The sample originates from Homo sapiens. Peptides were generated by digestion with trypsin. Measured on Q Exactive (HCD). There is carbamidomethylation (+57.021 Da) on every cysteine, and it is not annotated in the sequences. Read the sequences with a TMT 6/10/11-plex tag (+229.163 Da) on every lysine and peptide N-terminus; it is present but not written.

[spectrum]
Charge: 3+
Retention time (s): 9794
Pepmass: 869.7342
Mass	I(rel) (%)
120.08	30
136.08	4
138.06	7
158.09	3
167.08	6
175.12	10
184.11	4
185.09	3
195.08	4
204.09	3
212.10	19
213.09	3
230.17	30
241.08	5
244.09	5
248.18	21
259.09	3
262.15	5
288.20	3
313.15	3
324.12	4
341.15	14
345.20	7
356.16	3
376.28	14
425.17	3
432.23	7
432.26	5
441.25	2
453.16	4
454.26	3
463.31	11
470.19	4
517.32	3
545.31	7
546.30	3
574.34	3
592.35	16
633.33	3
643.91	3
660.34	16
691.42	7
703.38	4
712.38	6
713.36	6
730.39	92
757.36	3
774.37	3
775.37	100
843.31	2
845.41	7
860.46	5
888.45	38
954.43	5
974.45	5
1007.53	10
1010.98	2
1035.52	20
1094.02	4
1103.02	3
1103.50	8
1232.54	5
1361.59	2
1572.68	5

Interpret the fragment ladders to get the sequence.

The precursor is at m/z 869.7342, its charge is 3+, and its neutral mass is 2606.181 Da.

y ladder, starting at 19.018 for water plus a proton, read from the C-terminus:
y1 175.12: +156.10 = R
y2 262.15: +87.03 = S
y4 432.26: +170.11 = possibly A + V, or G + L/I (order not shown)
y5 546.30: +114.04 = N
y6 633.33: +87.03 = S
y7 730.39: +97.06 = P
y8 845.41: +115.02 = D
y9 974.45: +129.04 = E
y10 1103.50: +129.05 = E
y11 1232.54: +129.04 = E
y12 1361.59: +129.05 = E
y14 1572.68: +211.09 = possibly N + P (order not shown)
The gap from the last y ion to the whole peptide (MH+) is 1034.51, which corresponds to a gap, not read here

For the b series, read from the N-terminus and start from a proton (1.007):
b1 345.20: +344.19 = D with the terminal +229.16
b2 432.23: +87.03 = S
b3 545.31: +113.08 = L/I
b4 660.34: +115.03 = D
b5 775.37: +115.03 = D
b6 888.45: +113.08 = L/I
b7 1035.52: +147.07 = F

Result: DSLDDLF<211.09>EEEEDPSN<170.11>SR, incomplete where a mass is shown. L = Leu or Ile.

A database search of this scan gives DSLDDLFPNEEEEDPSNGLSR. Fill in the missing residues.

211.09 = PN (calculated 211.096)
170.11 = GL (calculated 170.106)
Calculated mass 2606.182 Da; observed 2606.181 Da.

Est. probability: 99%
Peak assignments: 120.08 = imm. F | 158.09 = y1-17 | 167.08 = internal-PS-18 | 175.12 = y1 | 184.11 = internal-PN-28 | 185.09 = internal-PS | 212.10 = internal-PN | 213.09 = internal-DP | 230.17 = whole tag | 241.08 = internal-EE-18 | 244.09 = internal-NE | 259.09 = internal-EE | 262.15 = y2 | 341.15 = internal-PNE | 345.20 = b1 | 356.16 = internal-PSNG | 432.23 = b2 | 432.26 = y4 | 470.19 = internal-PNEE | 517.32 = a3 | 545.31 = b3 | 546.30 = y5 | 633.33 = y6 | 660.34 = b4 | 712.38 = y7-18 | 713.36 = y7-17 | 730.39 = y7 | 757.36 = b5-18 | 775.37 = b5 | 845.41 = y8 | 860.46 = a6 | 888.45 = b6 | 974.45 = y9 | 1007.53 = a7 | 1035.52 = b7 | 1103.50 = y10 | 1232.54 = y11 | 1361.59 = y12 | 1572.68 = y14